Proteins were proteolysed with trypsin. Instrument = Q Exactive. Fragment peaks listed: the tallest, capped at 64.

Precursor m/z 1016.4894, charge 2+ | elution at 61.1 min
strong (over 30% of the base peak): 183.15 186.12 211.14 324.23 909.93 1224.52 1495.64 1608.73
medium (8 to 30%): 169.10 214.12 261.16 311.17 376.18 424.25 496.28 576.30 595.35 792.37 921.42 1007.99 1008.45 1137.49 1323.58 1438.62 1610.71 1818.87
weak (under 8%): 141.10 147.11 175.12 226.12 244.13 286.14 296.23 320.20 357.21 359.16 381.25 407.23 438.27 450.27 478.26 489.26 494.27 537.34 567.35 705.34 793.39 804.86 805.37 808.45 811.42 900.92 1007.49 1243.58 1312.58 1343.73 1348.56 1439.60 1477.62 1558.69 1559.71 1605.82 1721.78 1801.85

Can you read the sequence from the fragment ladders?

The neutral mass calculated from the precursor m/z 1016.4894 and charge 2+ is 2030.964 Da.

For the y series, read from the C-terminus and start from water plus a proton (19.018):
y1 147.11: +128.09 = K
y2 261.16: +114.05 = N
y3 376.18: +115.02 = D
y4 489.26: +113.08 = L/I
y5 576.30: +87.04 = S
y6 705.34: +129.04 = E
y7 792.37: +87.03 = S
y8 921.42: +129.05 = E
y9 1008.45: +87.03 = S
y10 1137.49: +129.04 = E
y11 1224.52: +87.03 = S
y12 1323.58: +99.06 = V
y13 1438.62: +115.04 = D
y14 1495.64: +57.02 = G
y15 1608.73: +113.09 = L/I
y17 1818.87: +210.14 = a gap, perhaps L/I + P
The last y ion falls 213.10 short of MH+, which corresponds to a gap, perhaps N + V

b ions in order from the N-terminus, measured from a proton (1.007):
b2 214.12: +213.11 = a gap, perhaps G + R, or N + V
b3 311.17: +97.05 = P
b4 424.25: +113.08 = L/I
b5 537.34: +113.09 = L/I
b 808.45: +271.11 = a gap, perhaps D + R

From these steps alone: <gap 213.11>PLLGDVSESESESLDNK. L is written for L/I.

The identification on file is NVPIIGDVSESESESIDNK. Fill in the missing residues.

- NV: calculated 213.111, observed 213.11
Total: 2030.964 Da calculated, 2030.964 Da from the precursor.

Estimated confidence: 99%
Marked peaks: {"147.11": "y1", "183.15": "int PI-28", "186.12": "a2", "211.14": "int PI", "214.12": "b2", "244.13": "y2-17", "261.16": "y2", "286.14": "int IGD", "311.17": "b3", "324.23": "int PII", "359.16": "y3-17", "376.18": "y3", "381.25": "int PIIG", "407.23": "b4-17", "424.25": "b4", "489.26": "y4", "496.28": "int PIIGD", "537.34": "b5", "576.30": "y5", "595.35": "int PIIGDV", "705.34": "y6", "792.37": "y7", "804.86": "y15^2", "805.37": "y15^2 13C", "808.45": "b8", "900.92": "y17-18^2", "909.93": "y17^2", "921.42": "y8", "1007.49": "parent-18^2", "1007.99": "parent-17^2", "1008.45": "y9", "1137.49": "y10", "1224.52": "y11", "1323.58": "y12", "1438.62": "y13", "1477.62": "y14-18", "1495.64": "y14", "1608.73": "y15", "1801.85": "y17-17", "1818.87": "y17"}